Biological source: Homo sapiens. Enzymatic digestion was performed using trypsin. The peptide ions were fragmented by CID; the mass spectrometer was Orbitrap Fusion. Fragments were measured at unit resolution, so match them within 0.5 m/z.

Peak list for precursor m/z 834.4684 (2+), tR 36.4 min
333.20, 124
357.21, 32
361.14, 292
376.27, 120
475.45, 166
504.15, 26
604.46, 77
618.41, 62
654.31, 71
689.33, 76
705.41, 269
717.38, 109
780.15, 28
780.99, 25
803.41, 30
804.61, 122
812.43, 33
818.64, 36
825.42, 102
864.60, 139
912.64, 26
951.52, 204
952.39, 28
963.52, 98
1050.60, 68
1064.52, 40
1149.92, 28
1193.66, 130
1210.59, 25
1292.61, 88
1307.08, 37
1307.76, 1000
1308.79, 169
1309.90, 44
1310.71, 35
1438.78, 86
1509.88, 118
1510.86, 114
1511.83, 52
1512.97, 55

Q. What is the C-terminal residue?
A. Lysine, written K.

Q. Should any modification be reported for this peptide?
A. Yes, report a TMT 6/10/11-plex tag on the N-terminus, carbamidomethylation on C3 and a TMT 6/10/11-plex tag on K10.

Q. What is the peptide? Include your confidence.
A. (+229.16)-MPC(+57.02)VFVTEVK(+229.16) (near certain, 99%)

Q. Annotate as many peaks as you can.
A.
333.20,a1
361.14,b1
376.27,y1
475.45,y2
604.46,y3
618.41,b3
654.31,y9 2+
689.33,a4
705.41,y4
717.38,b4
804.61,y5
825.42,prec-H2O 2+
864.60,b5
951.52,y6
952.39,y6 isotope
963.52,b6
1050.60,y7
1064.52,b7
1193.66,b8
1210.59,y8
1292.61,b9
1307.76,y9
1308.79,y9 isotope

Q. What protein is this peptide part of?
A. RNA ligase 1 (RLIG1, Q8N999), residues 11 to 20.

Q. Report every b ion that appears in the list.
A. b1, b3, b4, b5, b6, b7, b8 and b9.

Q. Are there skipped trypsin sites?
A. No, none.

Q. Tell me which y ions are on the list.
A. y1, y2, y3, y4, y5, y6, y7, y8 and y9.